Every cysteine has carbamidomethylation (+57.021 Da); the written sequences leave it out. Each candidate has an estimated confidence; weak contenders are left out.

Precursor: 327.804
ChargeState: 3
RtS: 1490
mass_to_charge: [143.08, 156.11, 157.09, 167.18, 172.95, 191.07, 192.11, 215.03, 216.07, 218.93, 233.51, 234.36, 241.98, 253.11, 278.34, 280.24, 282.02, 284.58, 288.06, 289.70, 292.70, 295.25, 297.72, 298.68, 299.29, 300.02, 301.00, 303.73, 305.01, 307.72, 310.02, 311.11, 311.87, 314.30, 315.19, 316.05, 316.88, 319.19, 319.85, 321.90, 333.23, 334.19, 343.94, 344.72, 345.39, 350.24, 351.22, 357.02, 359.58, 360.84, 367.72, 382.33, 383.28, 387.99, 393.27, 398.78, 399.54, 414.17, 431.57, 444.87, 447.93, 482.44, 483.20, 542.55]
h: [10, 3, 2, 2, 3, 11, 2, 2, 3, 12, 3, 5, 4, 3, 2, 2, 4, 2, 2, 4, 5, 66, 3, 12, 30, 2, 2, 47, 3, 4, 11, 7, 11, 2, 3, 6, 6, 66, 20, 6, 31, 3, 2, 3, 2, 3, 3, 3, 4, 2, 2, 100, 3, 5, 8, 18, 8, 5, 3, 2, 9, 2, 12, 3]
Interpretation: SMS[Phospho]GGHGLR
Confidence: fairly high
Modified residues: phosphorylation on S3 | Calculated monoisotopic mass: 980.3899 Da | Cleavages seen: 3 of 8 | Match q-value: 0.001 | Precursor neutral mass: 980.390 Da | Order taken from the database: S3-H6, G7-R9
Labelled peaks:
  382.33 y7 2+
  447.93 y8 2+
  218.93 b2
  319.19 b6 2+
  333.23 y7-H3PO4 2+
  398.78 y8-H3PO4 2+
  310.02 b6-H2O 2+
  191.07 a2
  298.68 y6 2+ or b7-H3PO4 2+
  295.25 parent-H3PO4 3+

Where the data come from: The sample comes from Mus musculus. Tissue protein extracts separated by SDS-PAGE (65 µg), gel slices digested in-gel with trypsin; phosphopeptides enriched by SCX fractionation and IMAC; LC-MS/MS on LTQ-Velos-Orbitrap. Experimental condition: run type: fraction series; material: testis; extract: phosphopeptides, SCX-IMAC enrichment; fraction: 10. The protein sample was treated with trypsin for digestion. Fragmented by CID. Fragment tolerance: 0.5 m/z.